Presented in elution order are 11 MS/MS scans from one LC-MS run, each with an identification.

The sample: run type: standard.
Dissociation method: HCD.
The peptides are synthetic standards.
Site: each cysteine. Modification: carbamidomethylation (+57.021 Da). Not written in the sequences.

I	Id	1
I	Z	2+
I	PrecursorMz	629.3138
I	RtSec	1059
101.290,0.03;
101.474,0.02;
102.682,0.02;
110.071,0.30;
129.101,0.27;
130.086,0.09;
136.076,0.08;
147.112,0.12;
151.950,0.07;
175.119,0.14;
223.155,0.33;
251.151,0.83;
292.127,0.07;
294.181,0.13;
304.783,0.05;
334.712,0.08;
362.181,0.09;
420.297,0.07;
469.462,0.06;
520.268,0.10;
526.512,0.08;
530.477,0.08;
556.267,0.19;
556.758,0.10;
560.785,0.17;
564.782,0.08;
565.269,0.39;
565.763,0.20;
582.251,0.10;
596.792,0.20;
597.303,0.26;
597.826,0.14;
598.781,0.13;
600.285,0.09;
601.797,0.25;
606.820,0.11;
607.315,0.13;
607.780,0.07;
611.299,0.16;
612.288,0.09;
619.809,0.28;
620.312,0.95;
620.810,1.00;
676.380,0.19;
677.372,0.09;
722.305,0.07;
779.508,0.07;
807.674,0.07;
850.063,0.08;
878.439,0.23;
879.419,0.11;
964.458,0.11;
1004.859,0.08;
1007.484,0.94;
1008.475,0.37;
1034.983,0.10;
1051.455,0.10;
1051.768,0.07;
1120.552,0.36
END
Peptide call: HLESDRPEFK
How sure: 0.99
Calculated monoisotopic mass: 1256.6149 Da
Mass error: -1.5 ppm
Intensity explained: 58%
Stretches of unproven order: S4-D5, P7-E8
Annotation:
* 110.071 = immonium H
* 129.101 = y1-H2O
* 130.086 = y1-NH3
* 147.112 = y1
* 223.155 = a2
* 251.151 = b2
* 294.181 = y2
* 362.181 = b3-H2O
* 520.268 = y4
* 556.267 = b9++
* 560.785 = y9++
* 582.251 = b5
* 620.312 = parent-H2O++
* 620.810 = parent-NH3++
* 676.380 = y5
* 878.439 = y7
* 964.458 = b8
* 1007.484 = y8
* 1120.552 = y9

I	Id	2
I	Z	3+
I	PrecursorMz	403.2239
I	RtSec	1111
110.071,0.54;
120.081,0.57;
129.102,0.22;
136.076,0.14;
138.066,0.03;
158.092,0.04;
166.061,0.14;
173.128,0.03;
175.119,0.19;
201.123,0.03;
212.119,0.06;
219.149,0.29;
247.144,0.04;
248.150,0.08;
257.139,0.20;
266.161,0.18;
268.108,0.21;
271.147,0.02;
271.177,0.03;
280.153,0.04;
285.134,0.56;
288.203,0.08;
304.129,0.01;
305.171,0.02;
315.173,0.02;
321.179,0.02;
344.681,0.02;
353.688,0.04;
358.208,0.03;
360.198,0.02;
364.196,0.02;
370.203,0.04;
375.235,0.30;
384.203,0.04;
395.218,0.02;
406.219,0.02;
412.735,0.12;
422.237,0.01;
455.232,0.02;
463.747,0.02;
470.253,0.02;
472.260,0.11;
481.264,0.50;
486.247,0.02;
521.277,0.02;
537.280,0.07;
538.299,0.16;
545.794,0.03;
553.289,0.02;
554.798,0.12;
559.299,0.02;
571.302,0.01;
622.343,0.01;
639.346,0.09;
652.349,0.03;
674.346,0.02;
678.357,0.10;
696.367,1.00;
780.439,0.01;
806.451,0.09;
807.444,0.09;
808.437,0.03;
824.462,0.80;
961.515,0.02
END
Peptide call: VFHKGTYSLR
How sure: 0.99
Calculated monoisotopic mass: 1206.6509 Da
Mass error: -0.9 ppm
Intensity explained: 83%
Stretches of unproven order: none
Annotation:
* 110.071 = immonium H
* 120.081 = immonium F
* 136.076 = immonium Y
* 158.092 = y1-NH3
* 173.128 = internal SL-CO
* 175.119 = y1
* 201.123 = internal SL
* 219.149 = a2
* 247.144 = b2
* 257.139 = internal FH-CO
* 266.161 = internal HK
* 271.177 = y2-NH3
* 285.134 = internal FH
* 288.203 = y2
* 321.179 = y8+++
* 358.208 = y3-NH3
* 370.203 = y9+++
* 375.235 = y3
* 384.203 = b3
* 412.735 = y7++
* 470.253 = internal FHKG
* 472.260 = y8-H2O++
* 481.264 = y8++
* 521.277 = y4-NH3
* 538.299 = y4
* 545.794 = y9-H2O++
* 554.798 = y9++
* 639.346 = y5
* 678.357 = y6-H2O
* 696.367 = y6
* 806.451 = y7-H2O
* 824.462 = y7
* 961.515 = y8

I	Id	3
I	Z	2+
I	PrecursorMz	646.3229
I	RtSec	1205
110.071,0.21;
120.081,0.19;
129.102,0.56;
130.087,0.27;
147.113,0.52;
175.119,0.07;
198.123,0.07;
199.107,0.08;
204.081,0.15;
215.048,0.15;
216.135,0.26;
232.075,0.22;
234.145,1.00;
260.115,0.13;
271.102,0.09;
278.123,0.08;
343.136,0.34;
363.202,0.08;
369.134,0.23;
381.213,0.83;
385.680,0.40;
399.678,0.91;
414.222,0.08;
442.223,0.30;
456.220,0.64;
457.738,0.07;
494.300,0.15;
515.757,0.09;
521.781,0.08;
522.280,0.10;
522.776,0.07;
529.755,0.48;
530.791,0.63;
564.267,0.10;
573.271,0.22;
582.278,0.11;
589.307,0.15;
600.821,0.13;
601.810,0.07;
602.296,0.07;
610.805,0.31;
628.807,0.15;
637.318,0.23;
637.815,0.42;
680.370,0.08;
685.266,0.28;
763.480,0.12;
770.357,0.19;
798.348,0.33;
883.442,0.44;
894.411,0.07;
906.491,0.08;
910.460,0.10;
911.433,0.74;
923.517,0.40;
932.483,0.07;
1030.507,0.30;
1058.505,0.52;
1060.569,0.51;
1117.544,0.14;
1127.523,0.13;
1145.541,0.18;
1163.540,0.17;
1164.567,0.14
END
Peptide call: ACHCRIIFSK
How sure: 0.99
Calculated monoisotopic mass: 1290.6325 Da
Mass error: -1.0 ppm
Intensity explained: 83%
Stretches of unproven order: none
Annotation:
* 110.071 = immonium H
* 120.081 = immonium F
* 129.102 = y1-H2O
* 130.087 = y1-NH3
* 147.113 = y1
* 204.081 = a2
* 216.135 = y2-H2O
* 232.075 = b2
* 234.145 = y2
* 343.136 = b5++
* 363.202 = y3-H2O
* 369.134 = b3
* 381.213 = y3
* 399.678 = b6++
* 456.220 = b7++
* 494.300 = y4
* 521.781 = y8-H2O++
* 522.280 = y8-NH3++
* 529.755 = b8++
* 530.791 = y8++
* 564.267 = b9-H2O++
* 573.271 = b9++
* 602.296 = y9-NH3++
* 610.805 = y9++
* 637.318 = parent-H2O++
* 637.815 = parent-NH3++
* 685.266 = b5
* 763.480 = y6
* 770.357 = a6
* 798.348 = b6
* 883.442 = a7
* 894.411 = b7-NH3
* 906.491 = y7-NH3
* 911.433 = b7
* 923.517 = y7
* 1030.507 = a8
* 1058.505 = b8
* 1060.569 = y8
* 1117.544 = a9
* 1127.523 = b9-H2O
* 1145.541 = b9

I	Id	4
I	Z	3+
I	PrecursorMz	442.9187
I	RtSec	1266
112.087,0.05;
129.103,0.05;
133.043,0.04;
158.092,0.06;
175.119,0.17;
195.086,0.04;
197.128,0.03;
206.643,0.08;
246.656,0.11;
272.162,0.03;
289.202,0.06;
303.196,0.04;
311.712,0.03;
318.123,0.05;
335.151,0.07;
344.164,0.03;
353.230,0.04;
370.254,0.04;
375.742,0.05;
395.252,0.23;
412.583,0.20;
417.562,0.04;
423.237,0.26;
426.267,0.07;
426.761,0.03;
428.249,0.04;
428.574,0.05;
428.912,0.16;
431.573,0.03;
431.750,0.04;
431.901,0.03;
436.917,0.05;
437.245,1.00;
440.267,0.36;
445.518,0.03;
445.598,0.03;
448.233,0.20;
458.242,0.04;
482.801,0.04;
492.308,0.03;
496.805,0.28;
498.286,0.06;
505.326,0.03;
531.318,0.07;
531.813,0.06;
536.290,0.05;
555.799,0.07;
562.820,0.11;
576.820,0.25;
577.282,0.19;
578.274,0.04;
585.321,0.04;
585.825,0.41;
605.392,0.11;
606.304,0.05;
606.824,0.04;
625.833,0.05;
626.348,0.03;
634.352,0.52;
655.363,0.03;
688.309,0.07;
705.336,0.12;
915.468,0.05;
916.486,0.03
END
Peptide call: RVRPLQELCR
How sure: 0.99
Calculated monoisotopic mass: 1325.7350 Da
Mass error: -0.6 ppm
Intensity explained: 63%
Stretches of unproven order: P4-L5
Annotation:
* 112.087 = immonium R-NH3
* 133.043 = immonium C(cam)
* 158.092 = y1-NH3
* 175.119 = y1
* 206.643 = b3++
* 246.656 = b4-NH3++
* 303.196 = b5-NH3++
* 311.712 = b5++
* 318.123 = y2-NH3
* 335.151 = y2
* 344.164 = y5-H2O++
* 353.230 = internal VRP
* 375.742 = b6++
* 395.252 = b3-NH3
* 431.750 = b7-NH3++
* 436.917 = parent-H2O+++
* 437.245 = parent-NH3+++
* 440.267 = b7++
* 448.233 = y3
* 458.242 = y7++
* 492.308 = b4-NH3
* 496.805 = b8++
* 536.290 = y8++
* 576.820 = b9++
* 577.282 = y4
* 585.825 = y9++
* 605.392 = b5-NH3
* 688.309 = y5-NH3
* 705.336 = y5
* 915.468 = y7

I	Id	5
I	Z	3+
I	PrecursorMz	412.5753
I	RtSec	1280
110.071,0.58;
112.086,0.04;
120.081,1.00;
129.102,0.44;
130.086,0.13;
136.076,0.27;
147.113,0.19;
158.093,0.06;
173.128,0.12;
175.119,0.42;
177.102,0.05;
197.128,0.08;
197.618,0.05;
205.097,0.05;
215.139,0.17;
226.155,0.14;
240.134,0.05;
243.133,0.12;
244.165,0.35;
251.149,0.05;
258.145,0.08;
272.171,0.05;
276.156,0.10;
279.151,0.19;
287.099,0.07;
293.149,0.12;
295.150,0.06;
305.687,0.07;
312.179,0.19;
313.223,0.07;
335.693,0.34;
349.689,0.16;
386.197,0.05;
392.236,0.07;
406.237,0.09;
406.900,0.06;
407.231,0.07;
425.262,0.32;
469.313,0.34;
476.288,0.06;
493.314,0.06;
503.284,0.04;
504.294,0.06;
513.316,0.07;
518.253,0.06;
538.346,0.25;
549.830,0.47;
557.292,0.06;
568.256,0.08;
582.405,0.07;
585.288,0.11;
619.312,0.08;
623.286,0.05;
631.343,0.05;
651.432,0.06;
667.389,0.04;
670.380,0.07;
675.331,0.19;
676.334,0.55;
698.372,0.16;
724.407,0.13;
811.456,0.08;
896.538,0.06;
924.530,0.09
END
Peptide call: HGRAYLLLHR
How sure: 0.99
Calculated monoisotopic mass: 1234.7047 Da
Mass error: -0.5 ppm
Intensity explained: 40%
Stretches of unproven order: G2-Y5
Annotation:
* 110.071 = immonium H
* 112.086 = immonium R-NH3
* 136.076 = immonium Y
* 158.093 = y1-NH3
* 175.119 = y1
* 293.149 = b5++
* 295.150 = y2-NH3
* 312.179 = y2
* 349.689 = b6++
* 406.237 = b7++
* 406.900 = parent-NH3+++
* 407.231 = parent-NH3+++ M+1
* 425.262 = y3
* 504.294 = internal RAYL
* 538.346 = y4
* 549.830 = y9++
* 557.292 = a5
* 568.256 = b5-NH3
* 585.288 = b5
* 651.432 = y5
* 670.380 = a6
* 698.372 = b6
* 811.456 = b7
* 924.530 = b8

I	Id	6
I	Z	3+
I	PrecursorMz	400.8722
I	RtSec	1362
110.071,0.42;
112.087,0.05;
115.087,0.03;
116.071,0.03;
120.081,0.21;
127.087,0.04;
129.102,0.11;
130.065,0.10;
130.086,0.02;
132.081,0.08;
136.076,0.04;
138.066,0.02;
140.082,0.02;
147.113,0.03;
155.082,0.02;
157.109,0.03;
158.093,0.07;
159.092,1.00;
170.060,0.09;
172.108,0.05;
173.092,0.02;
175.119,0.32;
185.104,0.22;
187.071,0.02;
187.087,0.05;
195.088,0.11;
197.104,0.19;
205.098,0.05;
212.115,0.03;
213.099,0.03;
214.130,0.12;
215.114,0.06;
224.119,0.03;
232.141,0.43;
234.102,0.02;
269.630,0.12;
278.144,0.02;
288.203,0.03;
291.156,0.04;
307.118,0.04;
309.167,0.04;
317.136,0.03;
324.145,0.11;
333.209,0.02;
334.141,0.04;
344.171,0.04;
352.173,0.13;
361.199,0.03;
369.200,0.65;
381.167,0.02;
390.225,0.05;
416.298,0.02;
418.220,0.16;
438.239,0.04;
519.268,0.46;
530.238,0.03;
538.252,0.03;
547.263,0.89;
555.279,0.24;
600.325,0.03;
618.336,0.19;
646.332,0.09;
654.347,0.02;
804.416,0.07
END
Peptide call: GRFGEVWHGR
How sure: 0.99
Calculated monoisotopic mass: 1199.5948 Da
Mass error: -0.0 ppm
Intensity explained: 85%
Stretches of unproven order: G1-R2
Annotation:
* 110.071 = immonium H
* 112.087 = immonium R-NH3
* 120.081 = immonium F
* 157.109 = y1-H2O
* 158.093 = y1-NH3
* 159.092 = immonium W
* 175.119 = y1
* 185.104 = y3++
* 187.071 = internal GE
* 195.088 = internal HG
* 197.104 = b2-NH3
* 205.098 = internal FG
* 214.130 = b2
* 215.114 = y2-NH3
* 232.141 = y2
* 269.630 = y4-NH3++
* 278.144 = y4++
* 324.145 = internal WH
* 334.141 = internal FGE
* 344.171 = b3-NH3
* 352.173 = y3-NH3
* 361.199 = b3
* 369.200 = y3
* 381.167 = internal WHG
* 390.225 = a4
* 418.220 = b4
* 519.268 = a5
* 530.238 = b5-NH3
* 538.252 = y4-NH3
* 547.263 = b5
* 555.279 = y4
* 618.336 = a6
* 646.332 = b6
* 654.347 = y5

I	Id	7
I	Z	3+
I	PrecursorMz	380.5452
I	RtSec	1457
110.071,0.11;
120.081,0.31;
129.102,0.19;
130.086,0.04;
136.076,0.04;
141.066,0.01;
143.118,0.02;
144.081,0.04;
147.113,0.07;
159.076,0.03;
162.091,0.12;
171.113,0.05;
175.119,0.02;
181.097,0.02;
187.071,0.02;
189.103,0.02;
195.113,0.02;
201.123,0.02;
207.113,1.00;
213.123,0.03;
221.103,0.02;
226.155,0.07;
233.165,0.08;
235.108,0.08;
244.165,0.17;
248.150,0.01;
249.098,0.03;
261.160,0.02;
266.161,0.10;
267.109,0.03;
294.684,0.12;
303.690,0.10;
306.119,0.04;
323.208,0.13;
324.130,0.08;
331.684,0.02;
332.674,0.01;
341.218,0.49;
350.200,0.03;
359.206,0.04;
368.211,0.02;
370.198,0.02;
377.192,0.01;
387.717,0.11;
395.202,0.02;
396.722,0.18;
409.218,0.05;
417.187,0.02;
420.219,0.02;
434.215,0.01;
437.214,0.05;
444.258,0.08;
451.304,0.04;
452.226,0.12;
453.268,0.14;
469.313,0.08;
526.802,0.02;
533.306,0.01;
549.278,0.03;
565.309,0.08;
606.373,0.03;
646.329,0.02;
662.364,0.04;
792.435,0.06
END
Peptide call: SFLGEHKPPK
How sure: 0.99
Calculated monoisotopic mass: 1138.6135 Da
Mass error: +0.2 ppm
Intensity explained: 83%
Stretches of unproven order: none
Annotation:
* 110.071 = immonium H
* 120.081 = immonium F
* 129.102 = y1-H2O
* 130.086 = y1-NH3
* 147.113 = y1
* 159.076 = internal GE-CO
* 171.113 = y3++
* 187.071 = internal GE
* 195.113 = internal PP
* 207.113 = a2
* 226.155 = y2-H2O
* 233.165 = internal FL-CO
* 235.108 = b2
* 244.165 = y2
* 249.098 = internal EH-H2O
* 261.160 = internal FL
* 266.161 = internal HK
* 267.109 = internal EH
* 303.690 = y5++
* 306.119 = internal GEH-H2O
* 323.208 = y3-H2O
* 324.130 = internal GEH
* 341.218 = y3
* 359.206 = y6-H2O++
* 368.211 = y6++
* 377.192 = internal EHK-H2O
* 387.717 = y7-H2O++
* 395.202 = internal EHK
* 396.722 = y7++
* 437.214 = internal LGEH
* 444.258 = y8-H2O++
* 451.304 = y4-H2O
* 452.226 = internal GEHK
* 453.268 = y8++
* 469.313 = y4
* 526.802 = y9++
* 606.373 = y5
* 792.435 = y7

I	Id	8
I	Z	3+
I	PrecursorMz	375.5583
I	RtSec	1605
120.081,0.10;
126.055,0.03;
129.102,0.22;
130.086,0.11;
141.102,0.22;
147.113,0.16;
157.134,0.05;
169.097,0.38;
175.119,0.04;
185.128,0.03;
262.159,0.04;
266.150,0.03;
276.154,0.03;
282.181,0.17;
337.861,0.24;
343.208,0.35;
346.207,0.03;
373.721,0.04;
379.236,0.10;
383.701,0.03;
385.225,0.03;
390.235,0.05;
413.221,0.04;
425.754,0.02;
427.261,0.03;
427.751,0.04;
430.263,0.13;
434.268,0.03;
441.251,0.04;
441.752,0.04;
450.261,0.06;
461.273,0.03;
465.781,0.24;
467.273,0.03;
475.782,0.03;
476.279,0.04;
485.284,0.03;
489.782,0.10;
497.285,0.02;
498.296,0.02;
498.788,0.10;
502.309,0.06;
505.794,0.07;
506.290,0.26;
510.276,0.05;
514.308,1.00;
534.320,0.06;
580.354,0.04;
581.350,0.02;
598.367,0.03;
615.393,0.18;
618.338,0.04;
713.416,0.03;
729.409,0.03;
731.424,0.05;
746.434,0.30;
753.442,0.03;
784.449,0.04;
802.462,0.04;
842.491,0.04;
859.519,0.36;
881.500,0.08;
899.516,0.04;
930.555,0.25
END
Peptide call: PPALMLRAQK
How sure: 0.99
Calculated monoisotopic mass: 1123.6536 Da
Mass error: -0.5 ppm
Intensity explained: 73%
Stretches of unproven order: none
Annotation:
* 129.102 = y1-H2O
* 130.086 = y1-NH3
* 141.102 = internal PA-CO
* 147.113 = y1
* 157.134 = internal AL-CO
* 169.097 = internal PA
* 185.128 = internal AL
* 266.150 = b3
* 282.181 = internal PAL
* 343.208 = y9+++
* 346.207 = y3
* 373.721 = y6++
* 379.236 = b4
* 390.235 = b7++
* 413.221 = internal PALM
* 425.754 = b8++
* 430.263 = y7++
* 465.781 = y8++
* 485.284 = y4-NH3
* 489.782 = b9++
* 502.309 = y4
* 505.794 = y9-NH3++
* 510.276 = b5
* 514.308 = y9++
* 598.367 = y5-NH3
* 615.393 = y5
* 729.409 = y6-NH3
* 746.434 = y6
* 842.491 = y7-NH3
* 859.519 = y7
* 930.555 = y8

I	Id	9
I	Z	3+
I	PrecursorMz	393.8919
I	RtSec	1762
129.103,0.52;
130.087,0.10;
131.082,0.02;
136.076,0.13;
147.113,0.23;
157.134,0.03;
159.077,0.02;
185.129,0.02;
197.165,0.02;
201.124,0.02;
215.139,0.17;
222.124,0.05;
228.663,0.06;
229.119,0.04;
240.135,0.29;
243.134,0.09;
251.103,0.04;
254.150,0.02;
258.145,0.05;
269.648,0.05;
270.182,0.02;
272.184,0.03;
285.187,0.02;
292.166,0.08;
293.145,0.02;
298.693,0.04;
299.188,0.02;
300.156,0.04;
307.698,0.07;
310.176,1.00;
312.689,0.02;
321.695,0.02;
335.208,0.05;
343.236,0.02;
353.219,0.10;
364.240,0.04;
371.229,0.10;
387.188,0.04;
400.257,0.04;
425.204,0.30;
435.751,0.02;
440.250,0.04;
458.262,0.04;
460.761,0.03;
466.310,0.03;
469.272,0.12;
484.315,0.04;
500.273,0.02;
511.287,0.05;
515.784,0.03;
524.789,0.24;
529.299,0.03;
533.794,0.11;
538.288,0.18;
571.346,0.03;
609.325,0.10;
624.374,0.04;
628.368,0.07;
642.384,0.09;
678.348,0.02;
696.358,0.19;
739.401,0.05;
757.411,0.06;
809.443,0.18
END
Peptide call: LEKLSALDYK
How sure: 0.99
Calculated monoisotopic mass: 1178.6547 Da
Mass error: -0.7 ppm
Intensity explained: 85%
Stretches of unproven order: none
Annotation:
* 129.103 = y1-H2O
* 130.087 = y1-NH3
* 131.082 = internal SA-CO
* 136.076 = immonium Y
* 147.113 = y1
* 157.134 = internal AL-CO
* 159.077 = internal SA
* 185.129 = internal AL
* 201.124 = internal LS
* 215.139 = a2
* 229.119 = internal LD
* 240.135 = internal EK-H2O
* 243.134 = b2
* 258.145 = internal EK
* 269.648 = y4++
* 292.166 = y2-H2O
* 300.156 = internal ALD
* 310.176 = y2
* 312.689 = b6-H2O++
* 321.695 = b6++
* 343.236 = a3
* 353.219 = b3-H2O
* 371.229 = b3
* 387.188 = internal SALD
* 400.257 = internal KLSA
* 425.204 = y3
* 435.751 = b8++
* 458.262 = internal EKLS
* 460.761 = y8-NH3++
* 469.272 = y8++
* 484.315 = b4
* 524.789 = y9-H2O++
* 533.794 = y9++
* 538.288 = y4
* 571.346 = b5
* 609.325 = y5
* 624.374 = b6-H2O
* 642.384 = b6
* 678.348 = y6-H2O
* 696.358 = y6
* 809.443 = y7

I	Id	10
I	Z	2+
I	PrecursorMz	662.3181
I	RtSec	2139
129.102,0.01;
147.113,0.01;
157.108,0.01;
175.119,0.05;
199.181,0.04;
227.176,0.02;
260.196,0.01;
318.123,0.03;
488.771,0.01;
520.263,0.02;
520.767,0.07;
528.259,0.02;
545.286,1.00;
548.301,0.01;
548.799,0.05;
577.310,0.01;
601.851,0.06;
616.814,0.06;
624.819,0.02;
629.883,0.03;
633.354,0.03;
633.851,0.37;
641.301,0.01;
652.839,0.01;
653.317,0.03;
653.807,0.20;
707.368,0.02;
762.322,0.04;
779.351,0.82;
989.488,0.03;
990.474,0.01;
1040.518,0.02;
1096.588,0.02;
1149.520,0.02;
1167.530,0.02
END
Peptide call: RLCFSDPLCR
How sure: 0.90
Calculated monoisotopic mass: 1322.6224 Da
Mass error: -0.5 ppm
Intensity explained: 71%
Stretches of unproven order: L2-D6, P7-L8
Annotation:
* 157.108 = y1-H2O
* 175.119 = y1
* 318.123 = y2-NH3
* 528.259 = y4-NH3
* 545.286 = y4
* 653.317 = parent-H2O++
* 653.807 = parent-NH3++
* 762.322 = b6-NH3
* 779.351 = b6
* 989.488 = b8
* 1149.520 = b9
* 1167.530 = y9

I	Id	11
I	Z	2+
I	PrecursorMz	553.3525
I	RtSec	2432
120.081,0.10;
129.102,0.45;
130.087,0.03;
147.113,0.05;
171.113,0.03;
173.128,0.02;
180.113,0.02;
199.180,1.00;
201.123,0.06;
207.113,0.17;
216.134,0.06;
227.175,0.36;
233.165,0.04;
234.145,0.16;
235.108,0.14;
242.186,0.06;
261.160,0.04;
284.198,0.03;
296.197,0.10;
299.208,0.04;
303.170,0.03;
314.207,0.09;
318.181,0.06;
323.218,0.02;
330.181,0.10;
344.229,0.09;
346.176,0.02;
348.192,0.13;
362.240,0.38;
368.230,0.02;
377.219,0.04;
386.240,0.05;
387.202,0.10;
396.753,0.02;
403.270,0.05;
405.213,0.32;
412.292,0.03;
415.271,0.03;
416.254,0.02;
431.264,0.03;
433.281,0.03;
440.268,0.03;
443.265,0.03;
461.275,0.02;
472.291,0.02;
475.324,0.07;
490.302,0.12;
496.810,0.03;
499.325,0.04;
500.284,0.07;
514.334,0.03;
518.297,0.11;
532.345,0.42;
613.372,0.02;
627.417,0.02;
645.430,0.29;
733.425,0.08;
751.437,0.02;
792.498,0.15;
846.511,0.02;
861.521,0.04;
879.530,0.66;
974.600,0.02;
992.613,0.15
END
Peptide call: ILSFLGIKSK
How sure: 0.99
Calculated monoisotopic mass: 1104.6907 Da
Mass error: -0.2 ppm
Intensity explained: 89%
Stretches of unproven order: none
Annotation:
* 120.081 = immonium F
* 129.102 = y1-H2O
* 130.087 = y1-NH3
* 147.113 = y1
* 171.113 = internal LG
* 173.128 = internal LS-CO
* 199.180 = a2
* 201.123 = internal LS
* 207.113 = internal SF-CO
* 216.134 = y2-H2O
* 227.175 = b2
* 233.165 = internal FL-CO
* 234.145 = y2
* 235.108 = internal SF
* 242.186 = internal IK
* 261.160 = internal FL
* 284.198 = internal LGI
* 296.197 = b3-H2O
* 299.208 = internal GIK
* 314.207 = b3
* 318.181 = internal FLG
* 323.218 = y6++
* 330.181 = internal LSF-H2O
* 344.229 = y3-H2O
* 348.192 = internal LSF
* 362.240 = y3
* 386.240 = internal GIKS
* 396.753 = y7++
* 405.213 = internal SFLG
* 412.292 = internal LGIK
* 431.264 = y8-H2O++
* 433.281 = a4
* 440.268 = y8++
* 443.265 = b4-H2O
* 461.275 = b4
* 475.324 = y4
* 496.810 = y9++
* 514.334 = y5-H2O
* 532.345 = y5
* 613.372 = b6-H2O
* 627.417 = y6-H2O
* 645.430 = y6
* 792.498 = y7
* 861.521 = y8-H2O
* 879.530 = y8
* 974.600 = y9-H2O
* 992.613 = y9